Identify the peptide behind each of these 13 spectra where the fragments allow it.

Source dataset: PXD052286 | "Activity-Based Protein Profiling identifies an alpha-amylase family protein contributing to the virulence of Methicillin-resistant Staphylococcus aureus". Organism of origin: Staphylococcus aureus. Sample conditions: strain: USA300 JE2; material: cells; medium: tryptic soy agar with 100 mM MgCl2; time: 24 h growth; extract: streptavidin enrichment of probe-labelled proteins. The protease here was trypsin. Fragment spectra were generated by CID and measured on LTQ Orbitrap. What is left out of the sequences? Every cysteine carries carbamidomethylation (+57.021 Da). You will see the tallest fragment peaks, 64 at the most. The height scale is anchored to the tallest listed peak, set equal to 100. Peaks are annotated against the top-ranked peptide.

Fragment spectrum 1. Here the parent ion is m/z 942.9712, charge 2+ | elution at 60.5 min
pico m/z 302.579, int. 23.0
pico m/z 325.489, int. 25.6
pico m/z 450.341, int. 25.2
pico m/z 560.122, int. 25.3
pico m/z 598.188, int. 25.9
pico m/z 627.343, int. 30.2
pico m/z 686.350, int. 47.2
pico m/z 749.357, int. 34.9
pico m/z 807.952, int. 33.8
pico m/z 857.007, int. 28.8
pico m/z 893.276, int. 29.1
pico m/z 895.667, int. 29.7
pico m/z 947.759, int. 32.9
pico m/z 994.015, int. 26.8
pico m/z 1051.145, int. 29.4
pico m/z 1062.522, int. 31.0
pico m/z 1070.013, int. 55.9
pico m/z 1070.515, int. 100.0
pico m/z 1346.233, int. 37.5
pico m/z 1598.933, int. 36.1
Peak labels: none
Potential peptides: unknown

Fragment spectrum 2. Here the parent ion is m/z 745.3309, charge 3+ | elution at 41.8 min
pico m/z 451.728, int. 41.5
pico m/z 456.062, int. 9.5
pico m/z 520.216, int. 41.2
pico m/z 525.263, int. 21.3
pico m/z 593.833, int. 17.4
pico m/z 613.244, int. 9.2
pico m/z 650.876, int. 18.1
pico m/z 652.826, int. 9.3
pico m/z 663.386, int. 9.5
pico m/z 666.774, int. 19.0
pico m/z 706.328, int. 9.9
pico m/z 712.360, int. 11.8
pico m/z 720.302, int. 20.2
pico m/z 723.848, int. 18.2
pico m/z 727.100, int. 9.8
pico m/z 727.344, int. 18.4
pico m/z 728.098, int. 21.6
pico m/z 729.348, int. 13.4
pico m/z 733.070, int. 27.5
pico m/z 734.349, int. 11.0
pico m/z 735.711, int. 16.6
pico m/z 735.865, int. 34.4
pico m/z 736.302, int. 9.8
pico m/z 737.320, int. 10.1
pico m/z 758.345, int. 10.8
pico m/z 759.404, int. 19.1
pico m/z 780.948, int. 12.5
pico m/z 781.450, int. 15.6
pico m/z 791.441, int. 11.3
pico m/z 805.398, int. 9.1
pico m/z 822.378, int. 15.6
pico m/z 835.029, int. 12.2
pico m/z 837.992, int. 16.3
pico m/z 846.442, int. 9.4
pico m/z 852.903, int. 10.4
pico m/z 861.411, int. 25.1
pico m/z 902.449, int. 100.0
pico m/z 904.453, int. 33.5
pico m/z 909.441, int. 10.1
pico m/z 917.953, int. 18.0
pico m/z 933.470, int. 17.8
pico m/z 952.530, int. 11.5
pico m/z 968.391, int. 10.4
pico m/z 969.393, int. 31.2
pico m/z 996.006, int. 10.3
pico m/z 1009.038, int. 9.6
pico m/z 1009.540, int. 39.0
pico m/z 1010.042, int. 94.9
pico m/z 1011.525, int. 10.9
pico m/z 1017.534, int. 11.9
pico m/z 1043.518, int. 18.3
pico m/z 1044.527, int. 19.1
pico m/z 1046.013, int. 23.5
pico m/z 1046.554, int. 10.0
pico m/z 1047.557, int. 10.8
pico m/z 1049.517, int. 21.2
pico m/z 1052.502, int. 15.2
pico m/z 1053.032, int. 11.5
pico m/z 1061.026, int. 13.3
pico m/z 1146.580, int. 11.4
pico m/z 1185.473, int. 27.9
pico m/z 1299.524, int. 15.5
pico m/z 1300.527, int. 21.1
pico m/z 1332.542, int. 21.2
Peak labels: none
Potential peptides: unknown

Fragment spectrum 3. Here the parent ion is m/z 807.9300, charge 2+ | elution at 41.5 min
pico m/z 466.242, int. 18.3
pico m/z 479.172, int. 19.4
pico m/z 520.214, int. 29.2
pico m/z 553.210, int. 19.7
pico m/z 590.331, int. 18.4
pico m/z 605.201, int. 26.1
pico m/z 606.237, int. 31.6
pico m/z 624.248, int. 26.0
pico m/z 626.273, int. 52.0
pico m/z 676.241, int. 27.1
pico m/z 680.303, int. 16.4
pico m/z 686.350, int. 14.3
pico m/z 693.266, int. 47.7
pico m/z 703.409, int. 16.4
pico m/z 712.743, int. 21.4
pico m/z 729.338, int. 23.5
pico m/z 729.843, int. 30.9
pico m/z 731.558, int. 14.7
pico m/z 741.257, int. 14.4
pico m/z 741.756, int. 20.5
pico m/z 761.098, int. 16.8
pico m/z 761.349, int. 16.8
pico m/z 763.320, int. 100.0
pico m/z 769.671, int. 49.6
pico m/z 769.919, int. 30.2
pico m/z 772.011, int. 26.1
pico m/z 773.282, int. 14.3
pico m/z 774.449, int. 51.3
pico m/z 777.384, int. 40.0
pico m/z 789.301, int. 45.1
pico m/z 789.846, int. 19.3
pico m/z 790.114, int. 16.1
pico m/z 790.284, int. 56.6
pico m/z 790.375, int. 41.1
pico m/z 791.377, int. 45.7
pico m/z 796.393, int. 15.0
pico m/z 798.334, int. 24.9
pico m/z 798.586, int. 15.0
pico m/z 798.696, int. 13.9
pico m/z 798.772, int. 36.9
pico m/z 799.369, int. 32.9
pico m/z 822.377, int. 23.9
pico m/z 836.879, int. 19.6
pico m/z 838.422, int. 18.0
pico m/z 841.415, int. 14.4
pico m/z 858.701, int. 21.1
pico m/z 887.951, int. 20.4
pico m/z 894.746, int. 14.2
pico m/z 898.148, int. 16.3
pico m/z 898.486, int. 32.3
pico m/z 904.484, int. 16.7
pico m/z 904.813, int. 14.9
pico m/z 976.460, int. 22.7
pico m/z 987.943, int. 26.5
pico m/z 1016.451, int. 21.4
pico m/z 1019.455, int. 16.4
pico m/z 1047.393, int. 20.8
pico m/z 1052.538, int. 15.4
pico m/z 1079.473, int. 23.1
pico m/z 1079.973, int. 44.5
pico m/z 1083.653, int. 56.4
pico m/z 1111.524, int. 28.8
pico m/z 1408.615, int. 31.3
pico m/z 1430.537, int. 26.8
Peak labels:
590.331 y_5
703.409 y_6 +L
774.449 y_7 +A
1083.653 y_10 +PVI
841.415 b_7
Potential peptides:
1. ELECPVIALSQLSR - leaning

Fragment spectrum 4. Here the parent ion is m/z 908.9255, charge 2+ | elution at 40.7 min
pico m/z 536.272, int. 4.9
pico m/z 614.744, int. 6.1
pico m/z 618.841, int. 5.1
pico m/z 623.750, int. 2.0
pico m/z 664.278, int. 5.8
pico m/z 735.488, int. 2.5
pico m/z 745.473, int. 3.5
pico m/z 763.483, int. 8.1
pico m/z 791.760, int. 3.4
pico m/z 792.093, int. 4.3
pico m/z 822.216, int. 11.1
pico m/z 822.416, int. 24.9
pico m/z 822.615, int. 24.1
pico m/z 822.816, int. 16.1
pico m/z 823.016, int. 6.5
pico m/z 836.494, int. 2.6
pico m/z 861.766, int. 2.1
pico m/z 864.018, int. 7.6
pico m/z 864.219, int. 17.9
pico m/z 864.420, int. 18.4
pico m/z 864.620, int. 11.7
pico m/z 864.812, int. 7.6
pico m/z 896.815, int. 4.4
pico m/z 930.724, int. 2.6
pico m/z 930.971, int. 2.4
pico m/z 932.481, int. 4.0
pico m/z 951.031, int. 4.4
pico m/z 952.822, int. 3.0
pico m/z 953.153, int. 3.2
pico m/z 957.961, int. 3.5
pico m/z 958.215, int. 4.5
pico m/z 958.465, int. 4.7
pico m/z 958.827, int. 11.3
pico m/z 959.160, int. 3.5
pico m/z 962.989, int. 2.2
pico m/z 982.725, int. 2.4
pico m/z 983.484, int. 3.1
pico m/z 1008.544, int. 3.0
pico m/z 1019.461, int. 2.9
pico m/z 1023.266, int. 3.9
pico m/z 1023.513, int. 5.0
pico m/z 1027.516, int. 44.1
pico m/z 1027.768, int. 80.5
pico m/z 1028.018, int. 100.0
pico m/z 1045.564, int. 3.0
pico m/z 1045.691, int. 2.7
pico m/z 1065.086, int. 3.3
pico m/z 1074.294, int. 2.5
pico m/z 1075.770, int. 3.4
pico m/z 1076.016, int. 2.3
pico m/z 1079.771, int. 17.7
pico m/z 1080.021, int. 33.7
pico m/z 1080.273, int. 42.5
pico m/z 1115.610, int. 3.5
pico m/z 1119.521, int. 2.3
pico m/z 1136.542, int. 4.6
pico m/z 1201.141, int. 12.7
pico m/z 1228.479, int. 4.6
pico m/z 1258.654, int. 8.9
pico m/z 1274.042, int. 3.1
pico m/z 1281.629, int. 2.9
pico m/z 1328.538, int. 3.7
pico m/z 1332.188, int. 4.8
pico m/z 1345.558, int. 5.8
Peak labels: none
Potential peptides: unknown

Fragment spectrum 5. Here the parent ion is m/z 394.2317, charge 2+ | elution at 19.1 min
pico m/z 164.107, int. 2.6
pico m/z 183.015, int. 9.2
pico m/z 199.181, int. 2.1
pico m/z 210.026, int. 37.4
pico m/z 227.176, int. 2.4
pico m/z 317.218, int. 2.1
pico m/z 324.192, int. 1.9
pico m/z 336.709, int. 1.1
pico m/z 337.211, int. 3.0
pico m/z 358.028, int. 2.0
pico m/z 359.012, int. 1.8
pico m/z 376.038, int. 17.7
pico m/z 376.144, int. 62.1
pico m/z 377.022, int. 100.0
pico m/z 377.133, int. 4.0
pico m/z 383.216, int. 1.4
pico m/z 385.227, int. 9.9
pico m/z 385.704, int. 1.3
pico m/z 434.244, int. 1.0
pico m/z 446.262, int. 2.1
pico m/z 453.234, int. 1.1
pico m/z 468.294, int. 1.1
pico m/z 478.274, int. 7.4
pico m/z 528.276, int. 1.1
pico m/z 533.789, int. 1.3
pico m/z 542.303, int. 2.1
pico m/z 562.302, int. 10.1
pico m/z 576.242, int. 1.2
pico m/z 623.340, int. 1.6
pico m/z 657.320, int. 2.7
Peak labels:
317.218 y_3 +GIK
446.262 y_4 +E
528.276 b_5
324.192 b_3-H2O
453.234 b_4-H2O
623.340 b_6-H2O
385.227 parent-H2O 2+
Potential peptides:
1. EIVEGIK - leaning

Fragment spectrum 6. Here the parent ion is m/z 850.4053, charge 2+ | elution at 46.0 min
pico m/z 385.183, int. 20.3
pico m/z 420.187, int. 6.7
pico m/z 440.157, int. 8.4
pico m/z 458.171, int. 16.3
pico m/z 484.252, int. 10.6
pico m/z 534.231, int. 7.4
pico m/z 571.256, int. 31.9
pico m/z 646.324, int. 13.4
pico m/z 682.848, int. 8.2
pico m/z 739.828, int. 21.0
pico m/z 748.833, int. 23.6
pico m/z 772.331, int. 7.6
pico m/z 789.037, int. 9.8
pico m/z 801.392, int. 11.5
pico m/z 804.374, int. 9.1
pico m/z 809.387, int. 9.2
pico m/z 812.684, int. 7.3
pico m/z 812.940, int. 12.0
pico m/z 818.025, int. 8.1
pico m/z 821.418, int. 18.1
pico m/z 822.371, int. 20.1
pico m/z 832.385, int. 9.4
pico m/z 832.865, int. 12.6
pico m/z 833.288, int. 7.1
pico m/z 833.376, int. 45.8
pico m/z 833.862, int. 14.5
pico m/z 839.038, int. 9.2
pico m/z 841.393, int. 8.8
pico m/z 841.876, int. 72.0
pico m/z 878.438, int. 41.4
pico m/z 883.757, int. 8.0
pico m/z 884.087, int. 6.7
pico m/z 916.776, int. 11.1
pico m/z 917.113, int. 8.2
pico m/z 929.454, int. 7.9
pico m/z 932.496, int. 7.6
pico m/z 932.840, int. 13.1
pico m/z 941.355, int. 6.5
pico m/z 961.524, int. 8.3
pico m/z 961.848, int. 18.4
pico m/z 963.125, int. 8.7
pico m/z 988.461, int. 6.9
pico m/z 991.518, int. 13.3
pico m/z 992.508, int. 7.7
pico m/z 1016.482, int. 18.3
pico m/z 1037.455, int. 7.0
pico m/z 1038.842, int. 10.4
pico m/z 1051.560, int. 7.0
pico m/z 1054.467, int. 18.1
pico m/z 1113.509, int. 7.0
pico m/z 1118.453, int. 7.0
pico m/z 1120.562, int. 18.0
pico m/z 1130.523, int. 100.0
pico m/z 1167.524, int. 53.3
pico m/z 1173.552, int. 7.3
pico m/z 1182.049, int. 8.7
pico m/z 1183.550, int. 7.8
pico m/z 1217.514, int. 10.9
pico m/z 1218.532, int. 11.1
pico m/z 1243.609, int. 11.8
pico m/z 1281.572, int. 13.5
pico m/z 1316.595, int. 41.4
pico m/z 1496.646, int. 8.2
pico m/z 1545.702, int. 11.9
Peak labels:
821.418 y_7
878.438 y_8 +G
991.518 y_9 +L
1120.562 y_10 +E
682.848 y_12 2+ +MI
822.371 b_7
841.393 parent-H2O 2+
Potential peptides:
1. DGYMIELGPESYLGR - leaning

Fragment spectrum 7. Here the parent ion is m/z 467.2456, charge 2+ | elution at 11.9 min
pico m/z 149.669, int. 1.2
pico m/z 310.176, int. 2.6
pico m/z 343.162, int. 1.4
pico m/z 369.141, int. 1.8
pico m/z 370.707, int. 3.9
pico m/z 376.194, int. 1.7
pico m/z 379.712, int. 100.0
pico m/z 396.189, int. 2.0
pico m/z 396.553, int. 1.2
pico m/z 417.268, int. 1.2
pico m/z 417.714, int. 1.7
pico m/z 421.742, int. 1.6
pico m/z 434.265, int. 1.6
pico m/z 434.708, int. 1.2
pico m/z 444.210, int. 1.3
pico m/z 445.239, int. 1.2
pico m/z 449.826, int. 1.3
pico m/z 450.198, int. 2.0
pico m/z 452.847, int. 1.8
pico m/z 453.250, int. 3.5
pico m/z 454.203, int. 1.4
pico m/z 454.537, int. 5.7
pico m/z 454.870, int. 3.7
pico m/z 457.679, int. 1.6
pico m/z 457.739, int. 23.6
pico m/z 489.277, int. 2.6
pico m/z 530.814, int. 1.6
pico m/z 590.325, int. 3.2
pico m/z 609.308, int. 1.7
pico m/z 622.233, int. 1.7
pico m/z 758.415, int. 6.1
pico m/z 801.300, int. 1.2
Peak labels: none
Potential peptides: unassigned

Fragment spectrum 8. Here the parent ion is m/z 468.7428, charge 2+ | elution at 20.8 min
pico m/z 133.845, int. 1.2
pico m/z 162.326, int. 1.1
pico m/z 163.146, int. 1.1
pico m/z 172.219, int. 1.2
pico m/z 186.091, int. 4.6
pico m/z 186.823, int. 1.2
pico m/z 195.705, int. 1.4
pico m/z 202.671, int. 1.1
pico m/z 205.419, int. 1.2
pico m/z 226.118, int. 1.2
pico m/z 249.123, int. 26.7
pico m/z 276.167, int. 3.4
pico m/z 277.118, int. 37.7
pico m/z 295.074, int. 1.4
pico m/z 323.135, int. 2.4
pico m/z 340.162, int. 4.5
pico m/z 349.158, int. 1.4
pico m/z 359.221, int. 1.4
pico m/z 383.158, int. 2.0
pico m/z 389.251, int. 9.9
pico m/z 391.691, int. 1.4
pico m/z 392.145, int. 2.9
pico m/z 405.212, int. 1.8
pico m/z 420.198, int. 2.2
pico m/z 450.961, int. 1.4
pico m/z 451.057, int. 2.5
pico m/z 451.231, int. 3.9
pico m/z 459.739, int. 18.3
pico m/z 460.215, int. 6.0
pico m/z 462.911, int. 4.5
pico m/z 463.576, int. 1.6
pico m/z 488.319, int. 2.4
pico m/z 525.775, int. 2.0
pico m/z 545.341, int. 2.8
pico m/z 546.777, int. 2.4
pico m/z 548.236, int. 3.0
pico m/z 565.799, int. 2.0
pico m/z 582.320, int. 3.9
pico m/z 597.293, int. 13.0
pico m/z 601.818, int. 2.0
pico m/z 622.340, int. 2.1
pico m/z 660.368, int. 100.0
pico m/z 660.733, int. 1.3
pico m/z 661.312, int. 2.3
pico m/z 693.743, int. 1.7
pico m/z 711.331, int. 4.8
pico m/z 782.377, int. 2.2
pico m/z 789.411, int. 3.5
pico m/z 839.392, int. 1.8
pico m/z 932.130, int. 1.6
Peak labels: none
Potential peptides: none found

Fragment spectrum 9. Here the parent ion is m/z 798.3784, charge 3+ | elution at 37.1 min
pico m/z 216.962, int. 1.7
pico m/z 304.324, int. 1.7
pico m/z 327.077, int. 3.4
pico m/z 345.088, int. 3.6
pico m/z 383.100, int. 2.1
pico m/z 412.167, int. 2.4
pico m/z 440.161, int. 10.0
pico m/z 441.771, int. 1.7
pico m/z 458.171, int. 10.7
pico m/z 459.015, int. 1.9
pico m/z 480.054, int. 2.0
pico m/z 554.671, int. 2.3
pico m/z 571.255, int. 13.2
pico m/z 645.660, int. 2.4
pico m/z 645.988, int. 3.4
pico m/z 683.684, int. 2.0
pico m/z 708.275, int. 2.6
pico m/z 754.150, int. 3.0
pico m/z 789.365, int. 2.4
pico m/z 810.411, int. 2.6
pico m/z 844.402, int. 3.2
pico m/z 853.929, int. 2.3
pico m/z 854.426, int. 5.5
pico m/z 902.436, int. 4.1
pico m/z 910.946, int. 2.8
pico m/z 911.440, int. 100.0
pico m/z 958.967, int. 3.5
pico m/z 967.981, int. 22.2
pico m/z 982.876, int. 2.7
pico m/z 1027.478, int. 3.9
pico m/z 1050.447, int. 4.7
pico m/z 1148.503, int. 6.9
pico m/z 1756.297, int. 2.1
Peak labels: none
Potential peptides: unidentified

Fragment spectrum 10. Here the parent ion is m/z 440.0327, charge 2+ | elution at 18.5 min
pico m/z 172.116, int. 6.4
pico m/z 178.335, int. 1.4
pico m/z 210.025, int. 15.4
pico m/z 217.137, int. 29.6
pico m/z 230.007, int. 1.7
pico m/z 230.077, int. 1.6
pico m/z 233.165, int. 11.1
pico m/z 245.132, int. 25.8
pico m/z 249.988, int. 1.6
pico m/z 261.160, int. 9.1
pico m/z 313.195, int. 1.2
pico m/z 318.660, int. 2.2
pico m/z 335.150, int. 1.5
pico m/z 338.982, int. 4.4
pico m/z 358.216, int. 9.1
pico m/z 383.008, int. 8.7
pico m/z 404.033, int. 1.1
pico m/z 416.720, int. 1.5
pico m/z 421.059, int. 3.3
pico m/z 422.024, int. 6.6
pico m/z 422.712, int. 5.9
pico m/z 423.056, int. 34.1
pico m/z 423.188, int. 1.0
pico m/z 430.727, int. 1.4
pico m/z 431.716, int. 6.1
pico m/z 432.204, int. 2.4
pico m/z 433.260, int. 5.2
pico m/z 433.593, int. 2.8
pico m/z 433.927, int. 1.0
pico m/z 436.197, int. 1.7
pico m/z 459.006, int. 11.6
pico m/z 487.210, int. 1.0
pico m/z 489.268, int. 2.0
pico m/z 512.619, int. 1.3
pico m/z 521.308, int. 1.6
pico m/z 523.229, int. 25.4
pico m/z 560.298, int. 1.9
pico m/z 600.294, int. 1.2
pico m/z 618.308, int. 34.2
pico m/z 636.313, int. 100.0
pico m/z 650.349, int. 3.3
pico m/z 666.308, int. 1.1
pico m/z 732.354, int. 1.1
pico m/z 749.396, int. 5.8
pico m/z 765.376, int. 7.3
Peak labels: none
Potential peptides: unknown

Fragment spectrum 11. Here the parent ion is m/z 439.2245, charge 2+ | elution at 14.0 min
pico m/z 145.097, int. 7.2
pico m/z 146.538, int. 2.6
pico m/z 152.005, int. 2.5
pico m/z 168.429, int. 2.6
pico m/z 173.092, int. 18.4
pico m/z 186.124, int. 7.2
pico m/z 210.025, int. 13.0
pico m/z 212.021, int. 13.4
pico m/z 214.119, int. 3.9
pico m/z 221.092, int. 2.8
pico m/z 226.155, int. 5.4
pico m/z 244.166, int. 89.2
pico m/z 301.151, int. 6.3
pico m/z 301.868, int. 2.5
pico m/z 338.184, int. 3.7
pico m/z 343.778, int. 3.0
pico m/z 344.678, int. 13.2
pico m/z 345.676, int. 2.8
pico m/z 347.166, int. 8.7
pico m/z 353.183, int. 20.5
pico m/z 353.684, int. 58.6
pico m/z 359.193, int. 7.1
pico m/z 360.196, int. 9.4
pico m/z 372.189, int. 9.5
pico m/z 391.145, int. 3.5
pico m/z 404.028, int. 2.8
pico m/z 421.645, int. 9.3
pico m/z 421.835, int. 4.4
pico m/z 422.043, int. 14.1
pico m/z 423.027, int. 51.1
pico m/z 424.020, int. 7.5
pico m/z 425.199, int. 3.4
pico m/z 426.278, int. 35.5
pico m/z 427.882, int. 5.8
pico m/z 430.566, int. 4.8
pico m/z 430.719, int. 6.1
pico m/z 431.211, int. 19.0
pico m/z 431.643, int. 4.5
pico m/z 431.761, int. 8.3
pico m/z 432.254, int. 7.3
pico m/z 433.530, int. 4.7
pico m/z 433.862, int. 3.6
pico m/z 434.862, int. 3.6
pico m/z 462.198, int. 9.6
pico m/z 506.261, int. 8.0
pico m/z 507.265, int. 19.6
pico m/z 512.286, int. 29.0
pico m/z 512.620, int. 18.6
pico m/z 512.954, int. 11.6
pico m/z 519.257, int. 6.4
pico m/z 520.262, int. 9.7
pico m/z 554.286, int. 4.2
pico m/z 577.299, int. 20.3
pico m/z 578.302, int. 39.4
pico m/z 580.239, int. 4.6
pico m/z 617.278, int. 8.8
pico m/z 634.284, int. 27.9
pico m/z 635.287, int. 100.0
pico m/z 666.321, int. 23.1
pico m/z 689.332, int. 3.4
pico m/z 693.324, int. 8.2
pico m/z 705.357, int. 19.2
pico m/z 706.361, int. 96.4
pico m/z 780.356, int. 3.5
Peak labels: none
Potential peptides: unassigned

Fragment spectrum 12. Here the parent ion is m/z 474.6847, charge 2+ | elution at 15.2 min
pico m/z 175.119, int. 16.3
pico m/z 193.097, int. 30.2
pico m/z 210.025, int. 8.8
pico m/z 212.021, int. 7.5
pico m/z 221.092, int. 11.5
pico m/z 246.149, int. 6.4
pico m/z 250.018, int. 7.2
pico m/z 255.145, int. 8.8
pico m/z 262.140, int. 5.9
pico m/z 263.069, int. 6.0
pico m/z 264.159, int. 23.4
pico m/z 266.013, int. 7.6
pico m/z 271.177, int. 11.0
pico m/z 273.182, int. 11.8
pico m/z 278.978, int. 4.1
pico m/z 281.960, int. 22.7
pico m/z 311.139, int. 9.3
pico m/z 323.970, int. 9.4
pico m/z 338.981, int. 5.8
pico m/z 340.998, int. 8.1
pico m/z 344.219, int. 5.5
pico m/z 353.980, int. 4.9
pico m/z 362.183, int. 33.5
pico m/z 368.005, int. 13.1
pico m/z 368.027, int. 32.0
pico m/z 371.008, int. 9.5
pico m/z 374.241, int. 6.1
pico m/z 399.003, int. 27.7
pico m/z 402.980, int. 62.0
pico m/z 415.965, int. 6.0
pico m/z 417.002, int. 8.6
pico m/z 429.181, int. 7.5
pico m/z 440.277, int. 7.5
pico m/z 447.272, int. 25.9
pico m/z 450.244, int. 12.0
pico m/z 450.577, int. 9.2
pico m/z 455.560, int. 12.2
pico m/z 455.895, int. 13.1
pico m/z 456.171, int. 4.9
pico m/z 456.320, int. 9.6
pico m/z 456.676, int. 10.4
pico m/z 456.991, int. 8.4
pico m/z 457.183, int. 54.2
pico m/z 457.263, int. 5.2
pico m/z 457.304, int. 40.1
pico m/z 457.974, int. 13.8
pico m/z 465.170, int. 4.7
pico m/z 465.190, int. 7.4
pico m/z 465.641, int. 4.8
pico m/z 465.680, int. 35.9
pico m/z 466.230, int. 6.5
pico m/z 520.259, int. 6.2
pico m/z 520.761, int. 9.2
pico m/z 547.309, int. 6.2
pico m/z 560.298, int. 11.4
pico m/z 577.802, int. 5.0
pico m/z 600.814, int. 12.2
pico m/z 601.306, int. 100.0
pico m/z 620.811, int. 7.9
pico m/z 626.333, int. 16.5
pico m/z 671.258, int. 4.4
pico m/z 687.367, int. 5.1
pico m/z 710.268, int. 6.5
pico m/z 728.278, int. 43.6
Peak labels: none
Potential peptides: no reliable match

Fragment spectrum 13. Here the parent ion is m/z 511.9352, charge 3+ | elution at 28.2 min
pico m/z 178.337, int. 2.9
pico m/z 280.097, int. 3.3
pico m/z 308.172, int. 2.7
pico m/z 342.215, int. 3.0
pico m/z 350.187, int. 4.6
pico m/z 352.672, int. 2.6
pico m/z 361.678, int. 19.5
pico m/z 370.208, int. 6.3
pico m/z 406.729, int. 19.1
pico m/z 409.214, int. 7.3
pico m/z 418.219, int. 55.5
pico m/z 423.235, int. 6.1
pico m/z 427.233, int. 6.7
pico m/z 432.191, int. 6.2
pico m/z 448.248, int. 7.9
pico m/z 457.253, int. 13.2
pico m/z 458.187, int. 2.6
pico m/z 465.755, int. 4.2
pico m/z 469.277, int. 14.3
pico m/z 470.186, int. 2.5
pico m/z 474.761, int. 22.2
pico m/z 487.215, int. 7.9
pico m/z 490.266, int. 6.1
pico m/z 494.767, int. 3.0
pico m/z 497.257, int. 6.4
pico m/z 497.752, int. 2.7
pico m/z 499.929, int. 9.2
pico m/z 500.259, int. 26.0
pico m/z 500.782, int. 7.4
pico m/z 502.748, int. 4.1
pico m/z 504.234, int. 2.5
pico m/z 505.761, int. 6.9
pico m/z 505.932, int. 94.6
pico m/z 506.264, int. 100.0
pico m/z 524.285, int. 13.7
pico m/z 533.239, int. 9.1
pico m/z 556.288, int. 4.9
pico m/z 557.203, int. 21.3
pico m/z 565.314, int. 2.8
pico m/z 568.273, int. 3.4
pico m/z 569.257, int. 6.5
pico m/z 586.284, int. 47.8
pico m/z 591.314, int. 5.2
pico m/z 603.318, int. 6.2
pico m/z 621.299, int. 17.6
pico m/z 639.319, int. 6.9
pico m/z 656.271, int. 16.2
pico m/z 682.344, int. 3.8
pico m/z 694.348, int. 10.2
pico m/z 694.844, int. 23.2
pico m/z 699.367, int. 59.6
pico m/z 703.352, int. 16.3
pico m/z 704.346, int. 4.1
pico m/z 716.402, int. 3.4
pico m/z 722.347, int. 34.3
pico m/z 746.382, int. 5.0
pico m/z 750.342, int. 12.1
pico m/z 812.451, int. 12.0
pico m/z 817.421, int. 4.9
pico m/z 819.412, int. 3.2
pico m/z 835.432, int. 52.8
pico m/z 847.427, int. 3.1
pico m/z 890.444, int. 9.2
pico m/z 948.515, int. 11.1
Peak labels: none
Potential peptides: unassigned